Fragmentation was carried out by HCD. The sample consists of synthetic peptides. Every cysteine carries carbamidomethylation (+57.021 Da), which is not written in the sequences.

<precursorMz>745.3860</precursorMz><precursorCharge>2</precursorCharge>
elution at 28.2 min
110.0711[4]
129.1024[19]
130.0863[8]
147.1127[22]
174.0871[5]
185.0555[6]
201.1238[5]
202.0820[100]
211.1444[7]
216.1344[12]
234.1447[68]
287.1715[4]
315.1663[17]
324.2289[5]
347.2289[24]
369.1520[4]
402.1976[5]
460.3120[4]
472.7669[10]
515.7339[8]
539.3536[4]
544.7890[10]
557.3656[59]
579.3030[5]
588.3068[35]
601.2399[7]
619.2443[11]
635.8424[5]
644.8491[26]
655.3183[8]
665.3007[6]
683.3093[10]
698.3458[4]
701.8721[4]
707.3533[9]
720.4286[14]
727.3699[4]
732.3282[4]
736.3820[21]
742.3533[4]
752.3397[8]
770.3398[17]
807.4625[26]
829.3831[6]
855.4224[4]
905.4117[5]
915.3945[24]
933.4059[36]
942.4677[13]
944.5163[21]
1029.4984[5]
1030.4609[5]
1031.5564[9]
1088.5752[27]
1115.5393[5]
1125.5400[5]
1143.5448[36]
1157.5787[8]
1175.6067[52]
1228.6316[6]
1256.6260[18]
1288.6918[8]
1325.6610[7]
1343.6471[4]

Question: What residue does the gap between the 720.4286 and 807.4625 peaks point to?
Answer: The gap equals 87.0339 and corresponds to serine (S), which has a residue mass of 87.0320.

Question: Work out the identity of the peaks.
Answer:
| m/z | ion |
|---|---|
| 147.11 | y1 |
| 234.14 | y2 |
| 347.23 | y3 |
| 460.31 | y4 |
| 557.37 | y5 |
| 720.43 | y6 |
| 807.46 | y7 |
| 944.52 | y8 |
| 472.77 | y8^2+ |
| 1031.56 | y9 |
| 1088.58 | y10 |
| 544.79 | y10^2+ |
| 1175.61 | y11 |
| 588.31 | y11^2+ |
| 1288.69 | y12 |
| 644.85 | y12^2+ |
| 701.87 | y13^2+ |
| 202.08 | b2 |
| 315.17 | b3 |
| 402.20 | b4 |
| 683.31 | b7 |
| 770.34 | b8 |
| 933.41 | b9 |
| 1030.46 | b10 |
| 515.73 | b10^2+ |
| 1143.54 | b11 |
| 1256.63 | b12 |
| 1343.65 | b13 |
| 129.10 | y1-H2O |
| 130.09 | y1-NH3 |
| 216.13 | y2-H2O |
| 539.35 | y5-H2O |
| 579.30 | y11-H2O^2+ |
| 635.84 | y12-H2O^2+ |
| 185.06 | b2-NH3 |
| 665.30 | b7-H2O |
| 752.34 | b8-H2O |
| 915.39 | b9-H2O |
| 1125.54 | b11-H2O |
| 1325.66 | b13-H2O |
| 174.09 | a2 |
| 287.17 | a3 |
| 655.32 | a7 |
| 905.41 | a9 |
| 1228.63 | a12 |
| 736.38 | parent-H2O^2+ |
| 201.12 | internal-IS |
| 211.14 | internal-PL |
| 324.23 | internal-PLL |
| 369.15 | internal-SGSH |
| 110.07 | Imm-H |

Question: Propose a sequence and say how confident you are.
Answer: SNISGSHSYPLLSK
Reliability: almost certain, 99%

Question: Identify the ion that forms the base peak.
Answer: The peak at m/z 202.0820 belongs to b2, i.e. the first 2 residues (SN), charge 1+.

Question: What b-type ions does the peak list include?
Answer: b2, b3, b4, b7, b8, b9, b10, b11, b12 and b13.

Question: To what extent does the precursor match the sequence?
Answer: Theory gives m/z 745.3859; the error is then +0.1 ppm.